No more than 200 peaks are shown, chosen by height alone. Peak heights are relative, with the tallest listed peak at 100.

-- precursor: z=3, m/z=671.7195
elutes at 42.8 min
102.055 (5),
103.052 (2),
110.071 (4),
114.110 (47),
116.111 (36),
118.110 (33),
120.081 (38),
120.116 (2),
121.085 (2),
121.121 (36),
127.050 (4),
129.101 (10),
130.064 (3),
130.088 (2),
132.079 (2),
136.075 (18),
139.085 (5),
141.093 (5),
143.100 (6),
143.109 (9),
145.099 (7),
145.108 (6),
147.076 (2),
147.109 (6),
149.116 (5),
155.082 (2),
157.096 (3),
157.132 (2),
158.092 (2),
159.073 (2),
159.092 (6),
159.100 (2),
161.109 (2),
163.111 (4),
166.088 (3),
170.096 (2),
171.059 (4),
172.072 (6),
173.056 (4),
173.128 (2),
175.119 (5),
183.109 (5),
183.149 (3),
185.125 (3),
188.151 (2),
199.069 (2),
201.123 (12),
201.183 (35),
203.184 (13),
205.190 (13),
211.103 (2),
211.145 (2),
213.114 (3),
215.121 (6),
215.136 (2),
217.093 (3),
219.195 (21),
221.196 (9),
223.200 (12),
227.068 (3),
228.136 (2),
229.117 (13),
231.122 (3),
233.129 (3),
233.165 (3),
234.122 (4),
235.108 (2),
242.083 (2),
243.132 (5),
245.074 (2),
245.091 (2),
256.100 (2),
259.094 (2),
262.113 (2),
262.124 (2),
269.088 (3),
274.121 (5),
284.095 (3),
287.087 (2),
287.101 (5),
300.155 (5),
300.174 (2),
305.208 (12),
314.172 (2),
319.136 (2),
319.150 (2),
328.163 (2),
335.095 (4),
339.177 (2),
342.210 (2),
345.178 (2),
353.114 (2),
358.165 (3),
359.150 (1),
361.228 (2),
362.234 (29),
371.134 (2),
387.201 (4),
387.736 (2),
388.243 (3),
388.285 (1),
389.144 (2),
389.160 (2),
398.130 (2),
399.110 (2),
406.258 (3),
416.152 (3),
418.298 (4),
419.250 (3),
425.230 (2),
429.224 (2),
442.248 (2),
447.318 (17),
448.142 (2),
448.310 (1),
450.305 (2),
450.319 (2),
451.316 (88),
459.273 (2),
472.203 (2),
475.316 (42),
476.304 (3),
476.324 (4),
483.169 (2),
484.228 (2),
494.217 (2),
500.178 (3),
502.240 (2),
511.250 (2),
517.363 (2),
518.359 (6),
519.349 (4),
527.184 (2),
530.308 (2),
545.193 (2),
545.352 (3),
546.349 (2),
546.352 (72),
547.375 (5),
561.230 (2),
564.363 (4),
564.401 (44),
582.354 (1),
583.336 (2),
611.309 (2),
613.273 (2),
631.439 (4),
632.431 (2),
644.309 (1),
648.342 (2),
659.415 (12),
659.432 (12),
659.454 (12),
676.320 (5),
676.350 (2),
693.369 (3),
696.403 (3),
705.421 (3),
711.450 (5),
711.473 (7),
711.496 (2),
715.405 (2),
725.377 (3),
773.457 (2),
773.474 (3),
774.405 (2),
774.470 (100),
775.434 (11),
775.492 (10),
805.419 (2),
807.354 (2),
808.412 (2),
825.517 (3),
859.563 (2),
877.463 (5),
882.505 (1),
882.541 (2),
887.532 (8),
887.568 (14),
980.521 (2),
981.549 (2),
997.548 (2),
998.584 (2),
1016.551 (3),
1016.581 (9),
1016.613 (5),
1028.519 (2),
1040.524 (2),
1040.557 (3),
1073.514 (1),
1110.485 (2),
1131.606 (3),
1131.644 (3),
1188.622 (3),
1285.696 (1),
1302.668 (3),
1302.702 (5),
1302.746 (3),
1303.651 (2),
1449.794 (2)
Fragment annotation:
102.055 → immonium E
114.110 → reporter
116.111 → reporter
118.110 → reporter
120.116 → reporter
121.121 → reporter
172.072 → int GN
173.056 → int DG
201.123 → int LD-CO
215.136 → int LE-CO
229.117 → int LD
243.132 → int LE
245.074 → int ED
300.155 → int ALD
319.136 → int GNF
362.234 → b_1
447.318 → a_2
451.316 → y_1
475.316 → b_2
476.324 → b_2+i
518.359 → a_3
546.352 → b_3
547.375 → y_2-NH3
564.401 → y_2
631.439 → a_4
659.432 → b_4
711.473 → y_3
774.470 → b_5
825.517 → y_4
882.541 → y_5
887.568 → b_6
980.521 → y_6-NH3
997.548 → y_6
998.584 → b_7-H2O
1016.581 → b_7
1131.606 → b_8
1188.622 → b_9
1302.668 → b_10
1449.794 → y_10-H2O
Best match: [+304.2054]-GLALDLEDGNFIK[+304.2054] 0.99
Matched intensity: 52%
Cleavages seen: 12 of 12
Source protein: 5'-nucleotidase domain containing 1 (NT5DC1, A0ABI7XHP1)
Taxon: Felis catus
Observed mass: 2012.137 Da

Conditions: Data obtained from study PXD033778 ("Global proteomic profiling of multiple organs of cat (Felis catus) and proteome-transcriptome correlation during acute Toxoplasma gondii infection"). The sample was obtained from Felis catus. The sample: time: 7 days post-infection. For digestion, trypsin was used. The instrument was TripleTOF 5600.